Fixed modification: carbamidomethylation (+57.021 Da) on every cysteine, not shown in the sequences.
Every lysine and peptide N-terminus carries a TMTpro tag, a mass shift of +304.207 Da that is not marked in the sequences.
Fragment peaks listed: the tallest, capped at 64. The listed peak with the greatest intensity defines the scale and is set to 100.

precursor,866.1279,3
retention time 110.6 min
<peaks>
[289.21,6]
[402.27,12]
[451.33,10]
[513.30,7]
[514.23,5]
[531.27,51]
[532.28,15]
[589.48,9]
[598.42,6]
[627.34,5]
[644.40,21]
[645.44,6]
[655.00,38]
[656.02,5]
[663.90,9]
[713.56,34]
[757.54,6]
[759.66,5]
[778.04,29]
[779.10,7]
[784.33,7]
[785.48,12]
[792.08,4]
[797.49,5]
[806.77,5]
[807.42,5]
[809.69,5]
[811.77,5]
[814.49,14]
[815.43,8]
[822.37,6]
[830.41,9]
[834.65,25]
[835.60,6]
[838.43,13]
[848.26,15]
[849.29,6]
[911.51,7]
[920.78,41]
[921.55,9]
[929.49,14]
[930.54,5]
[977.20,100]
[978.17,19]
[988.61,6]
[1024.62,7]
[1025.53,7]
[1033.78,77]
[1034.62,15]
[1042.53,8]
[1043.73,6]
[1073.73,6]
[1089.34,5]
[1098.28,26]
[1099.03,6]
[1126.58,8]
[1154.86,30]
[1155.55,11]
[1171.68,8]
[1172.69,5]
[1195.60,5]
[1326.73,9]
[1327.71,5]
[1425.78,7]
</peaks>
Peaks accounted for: 289.21 y(2) | 402.27 y(3) | 531.27 y(4) | 532.28 y(4) iso1 | 644.40 y(5) | 645.44 y(5) iso1 | 663.90 b(9)(2+) | 713.56 b(10)(2+) | 757.54 y(6) | 778.04 b(11)(2+) | 814.49 y(7) | 815.43 y(7) iso1 | 834.65 b(12)(2+) or y(15)-NH3(2+) | 920.78 b(14)(2+) | 929.49 y(8) | 930.54 y(8) iso1 | 977.20 b(15)(2+) | 1033.78 b(16)(2+) | 1042.53 y(9) | 1098.28 b(17)(2+) | 1126.58 b(7) | 1154.86 b(18)(2+) | 1171.68 y(10) | 1172.69 y(10) iso1 | 1195.60 b(8)-H2O | 1326.73 b(9) | 1327.71 b(9) iso1 | 1425.78 b(10)
Likeliest peptide: FESEDLTSIVELDGLLEINR
Assignment confidence: 99%
Organism: Homo sapiens
Residues the ladder does not order: F1-T7, S8-I9, N19-R20

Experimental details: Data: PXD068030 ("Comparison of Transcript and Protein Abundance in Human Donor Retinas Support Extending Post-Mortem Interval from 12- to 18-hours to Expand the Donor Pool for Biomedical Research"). The biological source of the sample is Homo sapiens. Conditions of this sample: material: retina (macular punch inferior to fovea); mixed in multiplex: post-mortem interval 12 h and 18 h, 7 donors; fraction: high pH fraction 25% acetonitrile. Digestion of the proteins employed trypsin. Spectra from Orbitrap Eclipse, fragmentation method CID. Fragment tolerance: 0.5 m/z.